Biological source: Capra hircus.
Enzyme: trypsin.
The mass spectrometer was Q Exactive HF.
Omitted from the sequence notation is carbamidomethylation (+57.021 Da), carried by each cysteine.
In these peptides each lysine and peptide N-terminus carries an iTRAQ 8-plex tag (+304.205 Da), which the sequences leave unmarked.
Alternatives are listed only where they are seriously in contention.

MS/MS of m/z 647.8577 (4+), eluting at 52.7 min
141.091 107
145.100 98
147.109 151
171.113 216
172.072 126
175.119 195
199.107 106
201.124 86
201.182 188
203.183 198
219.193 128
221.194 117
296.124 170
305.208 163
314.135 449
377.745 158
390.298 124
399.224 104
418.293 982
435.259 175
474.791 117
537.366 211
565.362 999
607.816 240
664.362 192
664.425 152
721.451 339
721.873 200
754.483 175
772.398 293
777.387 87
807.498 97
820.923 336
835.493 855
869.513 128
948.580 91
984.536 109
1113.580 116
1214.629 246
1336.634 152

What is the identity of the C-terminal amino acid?
The residue is arginine (R).

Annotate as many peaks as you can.
y1 at 175.119; y3 at 754.483; y3++ at 377.745; y4 at 869.513; y4++ at 435.259; y5 at 984.536; y6 at 1113.580; y7 at 1214.629; y7++ at 607.816; y8++ at 664.362; y9++ at 721.873; y10++ at 772.398; y11++ at 820.923; b1 at 418.293; b2 at 565.362; b3 at 664.425; b4 at 721.451; b5 at 835.493; b6 at 948.580; a1 at 390.298; a2 at 537.366; a5 at 807.498; internal-PT-CO at 171.113; internal-GN at 172.072; internal-PT at 199.107; internal-PTD-H2O at 296.124; internal-PTD at 314.135

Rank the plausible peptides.
1. LFVGNLPTDITEDDFKR (prob. 99%)

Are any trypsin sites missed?
Number missed: 1, directly after K16.

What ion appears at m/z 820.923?
Identity of m/z 820.923: y11++ - the last 11 residues (PTDITEDDFKR), charge 2+.

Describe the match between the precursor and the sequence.
With a calculated m/z of 647.8600, the error comes to -3.5 ppm.

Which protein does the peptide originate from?
Paraspeckle component 1 (PSPC1, A0A452EWV1), residues 81 to 97.